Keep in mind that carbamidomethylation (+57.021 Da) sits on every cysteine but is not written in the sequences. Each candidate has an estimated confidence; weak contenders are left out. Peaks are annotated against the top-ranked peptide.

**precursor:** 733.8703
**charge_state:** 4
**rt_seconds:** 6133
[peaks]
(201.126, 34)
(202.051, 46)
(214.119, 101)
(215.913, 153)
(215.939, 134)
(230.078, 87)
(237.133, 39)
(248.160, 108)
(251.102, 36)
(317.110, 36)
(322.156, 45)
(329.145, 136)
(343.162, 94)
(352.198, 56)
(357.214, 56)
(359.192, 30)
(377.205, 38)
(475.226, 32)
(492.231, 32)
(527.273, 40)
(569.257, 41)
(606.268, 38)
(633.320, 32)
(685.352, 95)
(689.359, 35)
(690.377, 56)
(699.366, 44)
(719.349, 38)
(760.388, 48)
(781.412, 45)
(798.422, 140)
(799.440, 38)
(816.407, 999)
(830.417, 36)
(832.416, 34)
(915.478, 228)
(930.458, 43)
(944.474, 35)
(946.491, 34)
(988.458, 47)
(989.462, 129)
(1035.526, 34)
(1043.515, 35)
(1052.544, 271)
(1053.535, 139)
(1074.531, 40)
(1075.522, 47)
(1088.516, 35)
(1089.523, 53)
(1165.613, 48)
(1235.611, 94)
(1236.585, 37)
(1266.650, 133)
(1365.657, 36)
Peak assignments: y_2 +TK 248.160, y_3 +E 377.205, y_4 +D 492.231, y_5 +N 606.268, y_6 +L 719.349, y_7 +P 816.407, y_8 +V 915.478, y_9 +H 1052.544, y_10 +I 1165.613, y_11 +T 1266.650, y_12²⁺ +I 690.377, b_2 +VN 214.119, b_3 +D 329.145, b_6 +LKD 685.352, b_7 +I 798.422, b_9 +FE 1074.531, y_3-H2O 359.192, y_9-NH3 1035.526, b_7-NH3 781.412, internal ND 230.078, internal HV 237.133, internal NSD 317.110, internal NDL 343.162, internal TIH 352.198, internal DLK 357.214, internal PLNDE 569.257
Peptide call: VNDLKDIFENSDYITIHVPLNDETK
Estimated confidence: 99%
Precursor mass error: +0.7 ppm; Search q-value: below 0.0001; Source protein: D-3-phosphoglycerate dehydrogenase (IGS65_000500, A0AAX1K2S6); Position in protein: 184-208; Taxon: Streptococcus mutans; Residues the ladder does not order: V1-N2, L4-D6, F8-E9, N10-Y13, T24-K25

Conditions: Species sampled: Streptococcus mutans serotype C. Sample details: material: cytoplasmic membrane; medium: Terleckyj defined medium; genotype: sfp deletion. enzyme=trypsin. Instrument = Q Exactive HF.